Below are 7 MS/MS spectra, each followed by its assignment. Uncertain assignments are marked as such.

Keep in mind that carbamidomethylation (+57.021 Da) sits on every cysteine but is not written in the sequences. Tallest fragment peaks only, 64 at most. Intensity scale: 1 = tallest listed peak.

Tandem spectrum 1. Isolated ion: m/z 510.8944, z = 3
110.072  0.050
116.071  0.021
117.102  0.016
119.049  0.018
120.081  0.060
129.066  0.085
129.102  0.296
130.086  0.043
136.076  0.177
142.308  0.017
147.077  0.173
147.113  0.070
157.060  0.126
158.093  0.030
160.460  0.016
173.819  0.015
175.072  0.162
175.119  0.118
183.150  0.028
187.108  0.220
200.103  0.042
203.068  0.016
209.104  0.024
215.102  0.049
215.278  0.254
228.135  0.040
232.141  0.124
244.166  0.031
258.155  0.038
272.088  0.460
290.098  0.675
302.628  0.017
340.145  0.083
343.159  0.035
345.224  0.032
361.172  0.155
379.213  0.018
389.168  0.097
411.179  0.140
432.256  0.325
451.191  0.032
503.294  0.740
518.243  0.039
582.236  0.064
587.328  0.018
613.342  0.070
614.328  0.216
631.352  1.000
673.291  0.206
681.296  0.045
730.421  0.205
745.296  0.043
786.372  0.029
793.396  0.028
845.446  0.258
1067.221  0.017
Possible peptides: {"TREGNDLYMEM[Oxidation]R": "70%", "TREGNDLYM[Oxidation]EMR": "20%"}
Ion assignments under the best match: 175.12 = y1; 451.19 = y3; 582.24 = y4; 745.30 = y5; 258.16 = b2; 673.29 = b6; 786.37 = b7; 158.09 = y1-17; 681.30 = y5-64; 136.08 = immonium Y

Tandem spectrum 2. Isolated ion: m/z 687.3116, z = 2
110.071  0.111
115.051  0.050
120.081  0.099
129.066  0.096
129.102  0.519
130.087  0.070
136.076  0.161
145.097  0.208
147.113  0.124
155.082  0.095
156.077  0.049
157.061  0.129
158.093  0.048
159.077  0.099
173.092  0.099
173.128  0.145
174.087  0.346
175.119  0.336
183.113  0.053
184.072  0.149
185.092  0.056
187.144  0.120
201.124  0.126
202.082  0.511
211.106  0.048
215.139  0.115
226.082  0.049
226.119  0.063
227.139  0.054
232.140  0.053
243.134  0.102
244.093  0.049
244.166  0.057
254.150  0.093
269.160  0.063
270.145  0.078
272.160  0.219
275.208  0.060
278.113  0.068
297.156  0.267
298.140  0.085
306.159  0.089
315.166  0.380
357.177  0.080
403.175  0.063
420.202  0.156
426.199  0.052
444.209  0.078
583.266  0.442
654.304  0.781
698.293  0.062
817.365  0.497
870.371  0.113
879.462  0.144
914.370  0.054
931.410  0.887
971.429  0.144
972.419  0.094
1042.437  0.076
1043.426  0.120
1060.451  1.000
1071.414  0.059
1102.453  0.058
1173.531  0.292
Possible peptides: {"SALMTTAYNMDR": "90%"}
Ion assignments: 175.12 = y1; 698.29 = y5; 870.37 = y7; 971.43 = y8; 159.08 = b2; 272.16 = b3; 158.09 = y1-17; 403.18 = y3-18; 254.15 = b3-18; 244.17 = a3; 136.08 = immonium Y

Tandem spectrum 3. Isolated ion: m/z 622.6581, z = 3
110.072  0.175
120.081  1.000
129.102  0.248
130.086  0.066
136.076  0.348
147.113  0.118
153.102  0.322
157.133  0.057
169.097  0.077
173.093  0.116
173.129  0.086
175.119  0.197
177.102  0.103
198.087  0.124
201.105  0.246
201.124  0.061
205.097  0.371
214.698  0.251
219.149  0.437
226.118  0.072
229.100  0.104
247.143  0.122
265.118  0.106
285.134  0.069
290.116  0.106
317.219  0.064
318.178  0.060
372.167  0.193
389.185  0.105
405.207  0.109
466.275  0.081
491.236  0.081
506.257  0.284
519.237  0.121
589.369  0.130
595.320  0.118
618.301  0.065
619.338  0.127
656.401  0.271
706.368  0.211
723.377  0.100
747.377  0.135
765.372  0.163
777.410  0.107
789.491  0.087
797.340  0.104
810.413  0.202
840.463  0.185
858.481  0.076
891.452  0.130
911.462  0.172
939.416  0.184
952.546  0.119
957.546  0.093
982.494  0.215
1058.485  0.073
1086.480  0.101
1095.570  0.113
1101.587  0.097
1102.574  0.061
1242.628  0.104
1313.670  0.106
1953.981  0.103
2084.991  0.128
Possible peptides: {"FVYAHFPINASITSGNK": "99%"}
Ion assignments: 147.11 = y1; 318.18 = y3; 405.21 = y4; 506.26 = y5; 619.34 = y6; 706.37 = y7; 777.41 = y8; 891.45 = y9; 1101.59 = y11; 810.41 = y15^2; 247.14 = b2; 618.30 = b5; 765.37 = b6; 129.10 = y1-18; 130.09 = y1-17; 219.15 = a2; 372.17 = internal-YAH; 519.24 = internal-YAHF; 110.07 = immonium H; 120.08 = immonium F; 136.08 = immonium Y

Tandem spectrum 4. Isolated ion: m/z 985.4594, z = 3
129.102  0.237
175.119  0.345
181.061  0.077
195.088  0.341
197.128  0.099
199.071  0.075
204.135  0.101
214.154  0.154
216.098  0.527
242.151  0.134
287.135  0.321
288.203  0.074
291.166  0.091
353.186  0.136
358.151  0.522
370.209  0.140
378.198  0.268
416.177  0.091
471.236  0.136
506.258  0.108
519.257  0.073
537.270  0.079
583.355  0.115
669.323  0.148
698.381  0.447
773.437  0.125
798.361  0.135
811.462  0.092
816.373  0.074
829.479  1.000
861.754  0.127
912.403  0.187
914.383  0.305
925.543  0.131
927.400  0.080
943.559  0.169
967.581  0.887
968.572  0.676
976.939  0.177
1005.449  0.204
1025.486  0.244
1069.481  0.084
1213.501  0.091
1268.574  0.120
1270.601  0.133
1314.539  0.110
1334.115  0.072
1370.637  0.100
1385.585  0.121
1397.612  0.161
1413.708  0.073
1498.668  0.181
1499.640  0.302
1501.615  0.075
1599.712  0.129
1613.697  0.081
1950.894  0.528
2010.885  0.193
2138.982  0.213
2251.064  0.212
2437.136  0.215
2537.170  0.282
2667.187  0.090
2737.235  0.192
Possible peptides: {"SQAETGEIK[Acetyl]GHYLNATAGTCEEMMKR": "55%", "SQAETGEIKGHYLNATAGTCEEMMK[Acetyl]R": "5%"}
Ion assignments under the best match: 175.12 = y1; 2138.98 = y18; 216.10 = b2; 287.14 = b3; 416.18 = b4; 816.37 = b8; 199.07 = b2-17; 798.36 = b8-18; 1025.49 = b10-18; 358.15 = internal-GHY; 471.24 = internal-GHYL

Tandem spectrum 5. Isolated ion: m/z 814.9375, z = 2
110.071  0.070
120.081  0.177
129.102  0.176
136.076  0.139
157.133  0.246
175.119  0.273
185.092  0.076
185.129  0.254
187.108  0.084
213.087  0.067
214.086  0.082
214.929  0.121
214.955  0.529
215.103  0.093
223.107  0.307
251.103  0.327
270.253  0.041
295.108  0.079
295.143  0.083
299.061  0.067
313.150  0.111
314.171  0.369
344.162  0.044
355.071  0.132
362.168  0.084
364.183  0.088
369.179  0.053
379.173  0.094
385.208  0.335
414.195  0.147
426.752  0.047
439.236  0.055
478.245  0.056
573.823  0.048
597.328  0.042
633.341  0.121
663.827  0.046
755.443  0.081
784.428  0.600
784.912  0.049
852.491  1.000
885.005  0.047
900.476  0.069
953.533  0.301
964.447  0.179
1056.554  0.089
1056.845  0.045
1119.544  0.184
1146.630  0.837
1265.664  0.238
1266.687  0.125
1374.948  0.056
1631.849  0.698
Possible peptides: {"SYLPSQTPPGIEALR": "80%"}
Ion assignments: 175.12 = y1; 755.44 = y7; 852.49 = y8; 426.75 = y8^2; 953.53 = y9; 1265.66 = y12; 633.34 = y12^2; 251.10 = b2; 364.18 = b3; 223.11 = a2; 313.15 = internal-PSQ; 314.17 = internal-IEA; 414.20 = internal-PSQT; 136.08 = immonium Y

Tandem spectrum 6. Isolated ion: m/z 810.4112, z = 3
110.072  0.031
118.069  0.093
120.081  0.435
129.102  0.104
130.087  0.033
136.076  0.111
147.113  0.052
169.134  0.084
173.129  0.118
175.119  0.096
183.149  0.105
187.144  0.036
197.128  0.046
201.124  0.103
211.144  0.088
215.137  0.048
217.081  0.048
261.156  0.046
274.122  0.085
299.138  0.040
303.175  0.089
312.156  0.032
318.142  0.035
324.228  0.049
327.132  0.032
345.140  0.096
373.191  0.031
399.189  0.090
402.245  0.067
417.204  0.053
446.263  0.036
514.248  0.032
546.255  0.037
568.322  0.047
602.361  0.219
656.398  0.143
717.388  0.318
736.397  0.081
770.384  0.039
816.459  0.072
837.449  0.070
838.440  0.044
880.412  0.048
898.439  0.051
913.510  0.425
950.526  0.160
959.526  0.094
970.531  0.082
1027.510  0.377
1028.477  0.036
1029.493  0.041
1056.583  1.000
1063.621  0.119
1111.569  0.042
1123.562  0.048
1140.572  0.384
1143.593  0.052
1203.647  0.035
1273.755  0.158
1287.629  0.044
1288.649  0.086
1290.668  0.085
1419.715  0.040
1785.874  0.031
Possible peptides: {"FGLLHSDQELFNGGPVDSIVQR at M+1": "90%"}
Ion assignments: 175.12 = y1; 303.18 = y2; 402.25 = y3; 602.36 = y5; 717.39 = y6; 816.46 = y7; 913.51 = y8; 970.53 = y9; 1288.65 = y12; 568.32 = b5; 770.38 = b7; 898.44 = b8; 514.25 = b9^2; 1140.57 = b10; 1287.63 = b11; 1123.56 = b10-17; 312.16 = internal-PVD; 399.19 = internal-PVDS; 110.07 = immonium H; 120.08 = immonium F

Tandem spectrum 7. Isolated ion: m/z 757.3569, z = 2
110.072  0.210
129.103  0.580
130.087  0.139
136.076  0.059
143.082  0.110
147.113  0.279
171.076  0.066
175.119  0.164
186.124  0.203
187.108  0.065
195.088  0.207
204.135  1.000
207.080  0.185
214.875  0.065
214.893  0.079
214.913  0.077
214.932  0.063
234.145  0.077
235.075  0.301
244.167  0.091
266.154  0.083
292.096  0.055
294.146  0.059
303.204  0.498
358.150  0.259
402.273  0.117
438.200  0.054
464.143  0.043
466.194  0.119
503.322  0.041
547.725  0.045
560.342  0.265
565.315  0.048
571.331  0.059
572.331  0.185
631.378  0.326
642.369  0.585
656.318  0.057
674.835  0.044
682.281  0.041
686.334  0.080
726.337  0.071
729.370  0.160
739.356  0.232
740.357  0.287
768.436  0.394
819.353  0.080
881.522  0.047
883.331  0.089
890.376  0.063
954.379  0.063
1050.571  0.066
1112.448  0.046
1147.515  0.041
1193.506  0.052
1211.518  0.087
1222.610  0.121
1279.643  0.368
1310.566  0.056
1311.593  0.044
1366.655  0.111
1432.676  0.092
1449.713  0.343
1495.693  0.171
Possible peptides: {"SM[Oxidation]ECISLVGM[Oxidation]AVGK": "35%"}
Ion assignments: 147.11 = y1; 204.14 = y2; 303.20 = y3; 1279.64 = y12; 235.08 = b2; 1211.52 = b11; 129.10 = y1-18; 130.09 = y1-17; 186.12 = y2-18; 187.11 = y2-17; 171.08 = b2-64; 1147.52 = b11-64; 1193.51 = b11-18; 207.08 = a2

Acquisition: The sample is from Brachypodium distachyon. Co-IP eluates run briefly on 12.5% SDS-PAGE, excised as single band, reduced, alkylated, in-gel trypsin digested; nanoLC on C18 PepMap 25 cm, 30 min gradient; Q Exactive HF-X top-15 DDA with HCD. The peptides come from proteins digested with trypsin. Multiply charged fragments may be listed at their singly charged m/z, since the data were charge-deconvoluted.